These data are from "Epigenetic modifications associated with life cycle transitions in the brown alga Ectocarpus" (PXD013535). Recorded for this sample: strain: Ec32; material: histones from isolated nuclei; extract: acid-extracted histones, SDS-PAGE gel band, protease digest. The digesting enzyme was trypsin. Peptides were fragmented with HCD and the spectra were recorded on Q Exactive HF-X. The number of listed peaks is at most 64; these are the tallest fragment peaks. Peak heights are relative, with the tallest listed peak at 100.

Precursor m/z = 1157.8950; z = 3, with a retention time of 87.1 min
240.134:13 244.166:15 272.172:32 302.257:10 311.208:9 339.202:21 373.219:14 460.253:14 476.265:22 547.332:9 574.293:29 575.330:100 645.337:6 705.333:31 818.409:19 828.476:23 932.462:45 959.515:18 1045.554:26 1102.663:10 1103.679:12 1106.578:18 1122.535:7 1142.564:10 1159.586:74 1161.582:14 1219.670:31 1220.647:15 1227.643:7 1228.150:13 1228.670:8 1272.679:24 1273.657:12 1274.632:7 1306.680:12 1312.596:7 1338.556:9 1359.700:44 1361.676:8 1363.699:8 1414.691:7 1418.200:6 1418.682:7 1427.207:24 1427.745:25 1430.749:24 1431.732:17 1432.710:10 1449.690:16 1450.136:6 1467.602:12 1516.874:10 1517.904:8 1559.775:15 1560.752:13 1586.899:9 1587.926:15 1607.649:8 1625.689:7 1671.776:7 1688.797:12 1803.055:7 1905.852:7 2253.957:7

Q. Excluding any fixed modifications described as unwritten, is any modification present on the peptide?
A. The answer is yes: oxidation on M16.

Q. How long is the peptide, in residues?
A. Number of residues: 33.

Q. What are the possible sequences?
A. HVPAAVPGVMFLSGGM(ox)SEEEASINLNLMNSTPR
P(correct): 0.99
Alternative assignments: nothing close

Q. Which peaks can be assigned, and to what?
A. 272.172 is y2 | 373.219 is y3 | 460.253 is y4 | 574.293 is y5 | 705.333 is y6 | 818.409 is y7 | 932.462 is y8 | 1045.554 is y9 | 1159.586 is y10 | 1272.679 is y11 | 1359.700 is y12 | 1430.749 is y13 | 1559.775 is y14 | 1688.797 is y15 | 476.265 is b5 | 575.330 is b6 | 828.476 is b9 | 959.515 is b10 | 1106.578 is b11 | 1219.670 is b12 | 1306.680 is b13 | 1363.699 is b14 | 1449.690 is b28++ | 1142.564 is y10-NH3 | 1671.776 is y15-NH3 | 1560.752 is y30-H2O++ | 547.332 is a6 | 240.134 is internal PAA | 339.202 is internal VPAA

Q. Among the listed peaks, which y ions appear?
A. y2, y3, y4, y5, y6, y7, y8, y9, y10, y11, y12, y13, y14 and y15.